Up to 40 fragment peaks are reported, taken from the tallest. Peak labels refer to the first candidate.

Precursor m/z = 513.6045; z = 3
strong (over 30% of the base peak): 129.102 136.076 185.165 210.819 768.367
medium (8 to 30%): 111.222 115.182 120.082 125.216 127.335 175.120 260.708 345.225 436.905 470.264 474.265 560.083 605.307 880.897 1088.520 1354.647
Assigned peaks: 136.08: immonium Y, 768.37: y6+, 175.12: y1+, 474.27: y4+, 605.31: y5+, 345.23: y3+, 470.26: b6+
Rank 1: KAAGAATTVYMEVAR
Certainty: 90%
Molecular formula: C66H111N19O21S
Precursor mass error: -0.4 ppm
Matched intensity: 41%
Bond coverage: 6 of 14
Protein match: Probable ABC transporter extracellular-binding protein YckB (yckB, P42400)
Position in protein: 158-172
Organism: Bacillus subtilis
Order taken from the database: K1-A6, T7-V9, V13-A14

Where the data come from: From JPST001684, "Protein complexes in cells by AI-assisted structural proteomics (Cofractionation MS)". Organism(s): Bacillus subtilis subsp. subtilis str. 168. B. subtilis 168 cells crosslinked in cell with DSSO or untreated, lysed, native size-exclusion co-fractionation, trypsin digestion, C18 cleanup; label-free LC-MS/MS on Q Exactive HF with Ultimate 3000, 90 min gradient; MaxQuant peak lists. Conditions of this sample: strain: 168. Digestion of the proteins employed trypsin.